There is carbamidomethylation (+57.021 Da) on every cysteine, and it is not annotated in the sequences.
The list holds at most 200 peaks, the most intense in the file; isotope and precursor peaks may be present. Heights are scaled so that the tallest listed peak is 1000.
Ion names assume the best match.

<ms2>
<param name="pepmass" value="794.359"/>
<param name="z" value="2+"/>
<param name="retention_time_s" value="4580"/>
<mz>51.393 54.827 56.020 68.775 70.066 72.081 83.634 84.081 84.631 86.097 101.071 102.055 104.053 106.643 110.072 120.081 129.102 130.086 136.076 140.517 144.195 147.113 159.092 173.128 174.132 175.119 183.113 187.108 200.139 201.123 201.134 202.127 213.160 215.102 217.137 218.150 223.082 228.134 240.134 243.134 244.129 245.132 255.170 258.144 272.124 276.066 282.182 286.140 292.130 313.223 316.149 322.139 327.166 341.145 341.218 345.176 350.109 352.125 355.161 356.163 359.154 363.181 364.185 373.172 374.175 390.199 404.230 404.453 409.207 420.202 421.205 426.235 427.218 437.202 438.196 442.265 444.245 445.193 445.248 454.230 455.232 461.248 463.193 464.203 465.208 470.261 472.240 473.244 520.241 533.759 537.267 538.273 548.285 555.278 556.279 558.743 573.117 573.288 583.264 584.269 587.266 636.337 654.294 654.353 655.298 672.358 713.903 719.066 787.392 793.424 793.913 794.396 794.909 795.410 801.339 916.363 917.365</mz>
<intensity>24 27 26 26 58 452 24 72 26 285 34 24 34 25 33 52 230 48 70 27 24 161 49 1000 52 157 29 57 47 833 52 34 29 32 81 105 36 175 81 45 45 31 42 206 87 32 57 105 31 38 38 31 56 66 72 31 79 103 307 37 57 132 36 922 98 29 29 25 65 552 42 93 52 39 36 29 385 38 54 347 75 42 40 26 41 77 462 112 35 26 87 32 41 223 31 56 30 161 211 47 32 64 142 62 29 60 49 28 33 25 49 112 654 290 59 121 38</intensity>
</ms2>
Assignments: 175.119 is y1; 363.181 is y3; 420.202 is y4; 583.264 is y5; 801.339 is y7; 916.363 is y8; 558.743 is y10++; 201.123 is b2; 258.144 is b3; 373.172 is b4; 472.240 is b5; 573.288 is b6; 672.358 is b7; 183.113 is b2-H2O; 240.134 is b3-H2O; 355.161 is b4-H2O; 454.230 is b5-H2O; 555.278 is b6-H2O; 173.128 is a2; 345.176 is a4; 444.245 is a5; 187.108 is int. DV-CO; 215.102 is int. DV; 272.124 is int. GDV; 286.140 is int. LGD; 292.130 is int. AYG; 316.149 is int. DVT; 72.081 is V immonium; 86.097 is L/I immonium; 104.053 is M immonium; 136.076 is Y immonium; 174.132 is a2 isotope; 202.127 is b2 isotope; 356.163 is b4-H2O isotope; 364.185 is y3 isotope; 374.175 is b4 isotope; 421.205 is y4 isotope; 445.248 is a5 isotope; 455.232 is b5-H2O isotope; 473.244 is b5 isotope; 556.279 is b6-H2O isotope; 584.269 is y5 isotope; 917.365 is y8 isotope
First choice: SLGDVTVDM(ox)AYGGMR
Assignment confidence: 99%
Elemental formula: C65H106N18O24S2
Monoisotopic mass: 1586.7069 Da
Source protein: Citrate synthase (CNAG_00061, J9VHV5)
Location: 59-73
Organism: Cryptococcus neoformans
Neutral mass: 1586.703 Da
Residues the ladder does not order: S1-L2, M9-A10, G13-M14

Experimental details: The sample material stems from Cryptococcus neoformans VNI. Proteolytic enzyme: trypsin. What were the spectra measured on? Q Exactive HF.